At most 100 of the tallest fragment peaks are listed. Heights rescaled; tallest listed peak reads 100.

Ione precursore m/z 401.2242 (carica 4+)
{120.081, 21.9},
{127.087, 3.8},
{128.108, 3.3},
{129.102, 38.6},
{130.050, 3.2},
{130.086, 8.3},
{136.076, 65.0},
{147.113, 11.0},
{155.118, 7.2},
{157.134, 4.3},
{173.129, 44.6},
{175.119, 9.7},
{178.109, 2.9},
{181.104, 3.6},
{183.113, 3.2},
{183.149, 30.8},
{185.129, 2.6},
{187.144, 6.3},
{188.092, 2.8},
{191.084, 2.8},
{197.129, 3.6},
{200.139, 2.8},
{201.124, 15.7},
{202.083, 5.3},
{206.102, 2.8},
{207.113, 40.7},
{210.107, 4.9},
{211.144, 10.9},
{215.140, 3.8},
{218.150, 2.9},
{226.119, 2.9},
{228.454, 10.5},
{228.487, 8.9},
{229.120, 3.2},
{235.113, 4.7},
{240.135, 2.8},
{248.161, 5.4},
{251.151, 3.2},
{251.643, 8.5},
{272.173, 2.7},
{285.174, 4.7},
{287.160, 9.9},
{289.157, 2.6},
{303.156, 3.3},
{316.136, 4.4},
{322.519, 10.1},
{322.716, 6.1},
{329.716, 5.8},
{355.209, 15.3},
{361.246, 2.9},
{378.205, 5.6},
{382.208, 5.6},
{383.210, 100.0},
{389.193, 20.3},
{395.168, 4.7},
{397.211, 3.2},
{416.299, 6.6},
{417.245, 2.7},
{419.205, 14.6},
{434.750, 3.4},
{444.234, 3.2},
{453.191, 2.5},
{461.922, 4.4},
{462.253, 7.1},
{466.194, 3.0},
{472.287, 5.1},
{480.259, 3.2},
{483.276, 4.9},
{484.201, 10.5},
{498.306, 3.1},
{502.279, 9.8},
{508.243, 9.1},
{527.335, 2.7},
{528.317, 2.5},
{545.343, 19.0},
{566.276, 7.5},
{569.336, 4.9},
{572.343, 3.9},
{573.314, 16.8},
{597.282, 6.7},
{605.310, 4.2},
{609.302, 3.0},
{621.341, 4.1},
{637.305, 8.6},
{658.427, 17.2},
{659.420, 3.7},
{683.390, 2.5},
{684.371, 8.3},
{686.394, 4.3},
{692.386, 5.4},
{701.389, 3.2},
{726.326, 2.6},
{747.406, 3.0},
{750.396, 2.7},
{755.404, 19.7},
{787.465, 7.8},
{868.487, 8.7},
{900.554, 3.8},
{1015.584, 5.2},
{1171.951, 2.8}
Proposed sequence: TVEEKDLEIERLK
Reliability: 99%
Molecular formula: C69H120N18O25
Mass error: +0.3 ppm
Matched intensity: 23%
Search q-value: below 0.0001
Species: Homo sapiens
Observed mass: 1600.868 Da
Order taken from the database: T1-V2, R11-L12
Interpreted peaks: 173.129 a(2); 129.102 y(1)-H2O; 545.343 y(4); 658.427 y(5); 201.124 b(2); 147.113 y(1); 130.086 y(1)-NH3; 787.465 y(6); 416.299 y(3); 329.716 y(5)^2; 692.386 y(11)-H2O^2; 1015.584 y(8); 572.343 y(9)^2; 900.554 y(7); 701.389 y(11)^2; 183.113 b(2)-H2O; 200.139 y(3)-NH3^2; 527.335 y(4)-H2O; 528.317 y(4)-NH3

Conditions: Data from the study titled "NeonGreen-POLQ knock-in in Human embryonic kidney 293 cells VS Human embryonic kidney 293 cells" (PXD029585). The biological material was derived from Homo sapiens. The sample: strain: HEK-293T; material: nuclear extract; extract: mNeonGreen-Trap immunoprecipitation. Enzyme used for proteolysis: trypsin. MS instrument: Orbitrap Exploris 480 | fragmentation: HCD.